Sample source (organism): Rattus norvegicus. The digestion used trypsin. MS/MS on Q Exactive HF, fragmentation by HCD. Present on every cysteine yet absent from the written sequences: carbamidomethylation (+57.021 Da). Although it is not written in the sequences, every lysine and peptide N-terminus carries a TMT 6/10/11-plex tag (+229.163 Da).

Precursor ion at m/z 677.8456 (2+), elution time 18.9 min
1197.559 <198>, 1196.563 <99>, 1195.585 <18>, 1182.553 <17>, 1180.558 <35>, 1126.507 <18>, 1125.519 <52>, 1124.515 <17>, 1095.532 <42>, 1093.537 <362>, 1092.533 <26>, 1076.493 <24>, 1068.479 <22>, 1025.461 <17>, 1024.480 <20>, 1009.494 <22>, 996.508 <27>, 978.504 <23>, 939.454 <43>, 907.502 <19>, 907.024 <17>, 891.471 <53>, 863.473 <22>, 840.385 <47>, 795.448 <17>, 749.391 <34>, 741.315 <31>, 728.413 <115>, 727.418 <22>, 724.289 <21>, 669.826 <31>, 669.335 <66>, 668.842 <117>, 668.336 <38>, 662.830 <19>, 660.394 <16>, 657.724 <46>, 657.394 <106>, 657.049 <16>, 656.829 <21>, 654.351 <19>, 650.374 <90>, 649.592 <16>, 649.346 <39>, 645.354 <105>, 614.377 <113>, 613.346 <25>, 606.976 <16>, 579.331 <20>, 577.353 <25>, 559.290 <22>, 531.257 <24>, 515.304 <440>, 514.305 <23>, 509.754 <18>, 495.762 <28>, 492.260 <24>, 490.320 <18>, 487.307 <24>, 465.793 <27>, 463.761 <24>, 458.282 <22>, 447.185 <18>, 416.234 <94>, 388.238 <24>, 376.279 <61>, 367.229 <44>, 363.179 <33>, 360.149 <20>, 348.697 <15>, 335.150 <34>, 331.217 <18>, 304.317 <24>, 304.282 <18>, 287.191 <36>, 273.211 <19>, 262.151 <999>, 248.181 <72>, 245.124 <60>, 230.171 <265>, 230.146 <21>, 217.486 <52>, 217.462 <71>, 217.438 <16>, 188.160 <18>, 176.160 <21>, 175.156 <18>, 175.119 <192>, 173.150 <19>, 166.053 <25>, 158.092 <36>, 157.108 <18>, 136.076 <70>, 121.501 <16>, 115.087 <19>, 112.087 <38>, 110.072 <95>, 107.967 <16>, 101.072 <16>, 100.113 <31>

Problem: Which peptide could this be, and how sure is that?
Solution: {"GEVVNYSDSR": "firm"}

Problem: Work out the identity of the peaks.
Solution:
- immonium R-NH3, 112.09
- immonium Y, 136.08
- y1-H2O, 157.11
- y1-NH3, 158.09
- y1, 175.12
- whole tag, 230.17
- y2-NH3, 245.12
- y2, 262.15
- b1, 287.19
- y3-NH3, 360.15
- a2, 388.24
- b2, 416.23
- y4-NH3, 447.19
- a3, 487.31
- b3, 515.30
- b4, 614.38
- parent-H2O 2+, 668.84
- parent-NH3 2+, 669.34
- y6-NH3, 724.29
- b5, 728.41
- y6, 741.32
- y7, 840.39
- b6, 891.47
- y8, 939.45
- b7, 978.50
- b8, 1093.54
- b9, 1180.56

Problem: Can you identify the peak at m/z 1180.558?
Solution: What appears at m/z 1180.558 is b9, namely the first 9 residues (GEVVNYSDS), charge 1+.

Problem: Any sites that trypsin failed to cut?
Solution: Zero.

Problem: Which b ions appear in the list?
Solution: b1, b2, b3, b4, b5, b6, b7, b8 and b9.

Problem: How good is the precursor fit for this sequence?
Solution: Calculated m/z: 677.8437; error: +2.9 ppm.